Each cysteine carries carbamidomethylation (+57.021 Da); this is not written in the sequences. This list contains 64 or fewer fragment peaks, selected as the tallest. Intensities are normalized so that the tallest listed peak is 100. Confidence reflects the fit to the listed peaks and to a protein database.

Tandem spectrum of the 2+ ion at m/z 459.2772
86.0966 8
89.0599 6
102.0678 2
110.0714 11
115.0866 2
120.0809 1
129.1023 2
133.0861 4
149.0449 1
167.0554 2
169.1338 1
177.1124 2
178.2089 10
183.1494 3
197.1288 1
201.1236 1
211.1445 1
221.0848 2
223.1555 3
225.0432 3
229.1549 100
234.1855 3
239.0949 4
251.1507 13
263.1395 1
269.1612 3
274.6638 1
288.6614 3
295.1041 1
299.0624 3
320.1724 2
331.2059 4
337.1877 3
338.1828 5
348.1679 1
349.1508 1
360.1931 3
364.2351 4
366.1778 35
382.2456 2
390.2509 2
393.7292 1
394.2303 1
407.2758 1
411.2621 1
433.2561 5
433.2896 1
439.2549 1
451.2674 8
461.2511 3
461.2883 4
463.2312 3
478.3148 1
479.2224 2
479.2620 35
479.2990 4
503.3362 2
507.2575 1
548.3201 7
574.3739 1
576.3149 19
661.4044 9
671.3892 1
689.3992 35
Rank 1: none found
Observed mass: 916.540 Da

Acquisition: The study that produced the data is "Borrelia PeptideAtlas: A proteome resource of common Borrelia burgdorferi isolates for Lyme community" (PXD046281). Sample from Borreliella burgdorferi. Experimental condition: run type: fraction series; strain: B31-5A4; extract: total proteome, high pH reversed-phase fractionation; fraction: fraction 8.